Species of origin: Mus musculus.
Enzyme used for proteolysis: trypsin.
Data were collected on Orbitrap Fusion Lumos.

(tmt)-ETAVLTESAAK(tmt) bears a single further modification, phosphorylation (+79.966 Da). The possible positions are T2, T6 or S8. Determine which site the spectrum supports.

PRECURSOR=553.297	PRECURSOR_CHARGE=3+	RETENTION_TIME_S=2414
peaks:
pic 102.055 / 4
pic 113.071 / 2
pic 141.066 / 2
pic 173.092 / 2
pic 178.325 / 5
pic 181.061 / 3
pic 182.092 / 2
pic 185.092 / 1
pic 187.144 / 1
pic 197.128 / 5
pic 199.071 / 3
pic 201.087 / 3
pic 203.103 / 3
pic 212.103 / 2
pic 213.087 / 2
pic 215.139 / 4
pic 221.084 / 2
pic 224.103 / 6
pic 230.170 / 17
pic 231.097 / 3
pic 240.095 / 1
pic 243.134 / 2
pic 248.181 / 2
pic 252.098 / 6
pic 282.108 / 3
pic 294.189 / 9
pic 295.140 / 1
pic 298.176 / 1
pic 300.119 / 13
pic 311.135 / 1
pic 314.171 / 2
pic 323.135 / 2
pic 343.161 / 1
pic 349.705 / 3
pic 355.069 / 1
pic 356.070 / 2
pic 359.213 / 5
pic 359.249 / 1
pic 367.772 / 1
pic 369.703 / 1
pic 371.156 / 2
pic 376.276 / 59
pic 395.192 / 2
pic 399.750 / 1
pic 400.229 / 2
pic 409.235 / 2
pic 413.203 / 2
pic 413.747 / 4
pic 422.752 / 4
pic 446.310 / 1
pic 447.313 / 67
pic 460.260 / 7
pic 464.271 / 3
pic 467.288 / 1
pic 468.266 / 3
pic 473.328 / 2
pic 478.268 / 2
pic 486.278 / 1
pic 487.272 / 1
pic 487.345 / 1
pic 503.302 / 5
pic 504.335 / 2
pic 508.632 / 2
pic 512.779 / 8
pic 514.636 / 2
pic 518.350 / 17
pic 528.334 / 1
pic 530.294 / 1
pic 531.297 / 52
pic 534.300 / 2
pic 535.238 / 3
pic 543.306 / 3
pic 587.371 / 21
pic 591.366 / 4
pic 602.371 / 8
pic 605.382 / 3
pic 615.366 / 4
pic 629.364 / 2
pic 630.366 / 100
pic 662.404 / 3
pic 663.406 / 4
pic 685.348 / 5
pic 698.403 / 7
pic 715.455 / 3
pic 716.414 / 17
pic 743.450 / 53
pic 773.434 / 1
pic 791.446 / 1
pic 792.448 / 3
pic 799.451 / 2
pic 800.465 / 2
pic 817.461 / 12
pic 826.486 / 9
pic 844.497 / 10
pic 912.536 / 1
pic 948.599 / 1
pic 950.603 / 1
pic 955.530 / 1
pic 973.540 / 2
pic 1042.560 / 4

A modification at S8 accounts for y(4) at 685.348, b(6) at 844.497 and b(7) at 973.540, whereas one at T6 does not. Judged by b(3) at 531.297, b(4) at 630.366 and b(5) at 743.450, the fit is to S8 and not to T2. The answer is S8, corresponding to (tmt)-ETAVLTES(ph)AAK(tmt).

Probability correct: 99%
Fragment ions:
102.055,immonium E
173.092,internal TA
187.144,internal LT-CO
197.128,internal LT-H2O
203.103,internal TE-CO
213.087,internal TE-H2O
215.139,internal LT
230.170,tag ion
231.097,internal TE
294.189,y(4)-H3PO4++
359.213,b(1)
359.249,y(1)-NH3
376.276,y(1)
409.235,y(6)-H3PO4++
447.313,y(2)
460.260,b(2)
503.302,a(3)
518.350,y(3)
531.297,b(3)
587.371,y(4)-H3PO4
602.371,a(4)
630.366,b(4)
685.348,y(4)
715.455,a(5)
716.414,y(5)-H3PO4
743.450,b(5)
817.461,y(6)-H3PO4
826.486,b(6)-H2O
844.497,b(6)
955.530,b(7)-H2O
973.540,b(7)
1042.560,b(8)-H3PO4